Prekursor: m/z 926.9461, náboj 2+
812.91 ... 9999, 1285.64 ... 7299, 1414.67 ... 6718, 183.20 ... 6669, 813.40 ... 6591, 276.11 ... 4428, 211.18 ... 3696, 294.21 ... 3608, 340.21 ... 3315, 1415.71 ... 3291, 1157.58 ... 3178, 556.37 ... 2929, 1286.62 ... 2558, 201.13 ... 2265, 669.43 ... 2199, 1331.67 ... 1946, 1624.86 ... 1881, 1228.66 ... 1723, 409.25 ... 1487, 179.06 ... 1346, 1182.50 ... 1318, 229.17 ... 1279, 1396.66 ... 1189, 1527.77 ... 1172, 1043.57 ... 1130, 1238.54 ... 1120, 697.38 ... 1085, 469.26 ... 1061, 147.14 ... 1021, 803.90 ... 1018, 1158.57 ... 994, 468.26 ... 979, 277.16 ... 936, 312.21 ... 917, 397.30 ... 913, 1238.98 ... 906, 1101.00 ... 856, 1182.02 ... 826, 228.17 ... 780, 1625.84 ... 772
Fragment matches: 147.14: y(1) | 294.21: y(2) | 409.25: y(3) | 556.37: y(4) | 669.43: y(5) | 1043.57: y(8) | 1157.58: y(9) | 1228.66: y(10) | 1285.64: y(11) | 1414.67: y(12) | 1527.77: y(13) | 1624.86: y(14) | 812.91: y(14)^2 | 229.17: b(2) | 276.11: y(2)-H2O | 1396.66: y(12)-H2O | 803.90: y(14)-H2O^2 | 211.18: b(2)-H2O | 201.13: a(2) | 1158.57: y(9) 13C | 1286.62: y(11) 13C | 1415.71: y(12) 13C | 1625.84: y(14) 13C
Ranked matches:
- EVPIEGANDMQIFDFK (prob. 99%)
Mods: none
Calculated monoisotopic mass: 1851.8713 Da
Precursor mass error: +3.4 ppm
Share of listed intensity explained: 68%
Bond coverage: 12 of 15
Source protein: Hsp20/alpha crystallin family protein (Nmar_1406, A9A3P0)
Precursor neutral mass: 1851.878 Da

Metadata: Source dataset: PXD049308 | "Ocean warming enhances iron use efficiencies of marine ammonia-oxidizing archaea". The sample originates from Nitrosopumilus maritimus SCM1. Proteins were proteolysed with trypsin. These spectra were measured on Orbitrap Fusion. Fragment masses are of low resolution, good to about 0.5 m/z.